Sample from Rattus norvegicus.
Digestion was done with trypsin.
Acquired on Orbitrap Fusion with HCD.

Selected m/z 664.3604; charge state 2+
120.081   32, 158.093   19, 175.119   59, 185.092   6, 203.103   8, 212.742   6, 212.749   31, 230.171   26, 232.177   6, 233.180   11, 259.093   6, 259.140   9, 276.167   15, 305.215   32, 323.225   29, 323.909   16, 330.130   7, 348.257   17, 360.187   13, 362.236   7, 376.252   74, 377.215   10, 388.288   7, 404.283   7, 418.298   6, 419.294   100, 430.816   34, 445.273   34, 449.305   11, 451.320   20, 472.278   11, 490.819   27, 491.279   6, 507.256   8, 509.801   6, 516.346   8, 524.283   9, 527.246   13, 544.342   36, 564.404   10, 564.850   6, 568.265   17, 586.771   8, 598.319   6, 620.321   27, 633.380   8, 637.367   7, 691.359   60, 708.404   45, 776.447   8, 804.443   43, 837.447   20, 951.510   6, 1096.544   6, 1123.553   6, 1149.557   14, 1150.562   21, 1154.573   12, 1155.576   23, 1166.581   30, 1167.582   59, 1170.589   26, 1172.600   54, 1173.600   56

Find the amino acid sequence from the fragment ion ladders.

The uncharged mass of the precursor at m/z 664.3604 (2+) is 1326.706 Da.

y series, reading in from the C-terminus, initial value water plus a proton (19.018):
y1 175.119: +156.101 = R
y2 276.167: +101.048 = T
y3 377.215: +101.048 = T
y4 524.283: +147.068 = F
y5 637.367: +113.084 = L/I
y6 708.404: +71.037 = A
y7 837.447: +129.043 = E
Going from the last y ion to the whole peptide (MH+): 490.27 = possibly W, or A + D, or E + G, after taking off the terminal +304.21 (order not shown)

Here is the b series, read from the N-terminus and starting from a proton (1.007):
b1 362.236: +361.229 = G with the terminal +304.21
b2 491.279: +129.043 = E
b3 620.321: +129.042 = E
b4 691.359: +71.038 = A
b5 804.443: +113.084 = L/I
b6 951.510: +147.067 = F
The gap from the last b ion to the whole peptide (MH+, less water) is 358.19, which corresponds to a gap (residues unknown)

The peptide comes out as [+304.2071]-GEEALFTTR, calculated mass 1326.710 Da. Note that the steps do not separate L from I.

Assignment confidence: 99%
Peak annotations: imm. F at 120.081, y1-NH3 at 158.093, y1 at 175.119, y2-NH3 at 259.140, y2 at 276.167, whole tag at 305.215, EEA internal at 330.130, y3-NH3 at 360.187, b1 at 362.236, y3 at 377.215, b2 at 491.279, y4-NH3 at 507.256, y4 at 524.283, b3 at 620.321, y5 at 637.367, b4 at 691.359, y6 at 708.404, a5 at 776.447, b5 at 804.443, y7 at 837.447, b6 at 951.510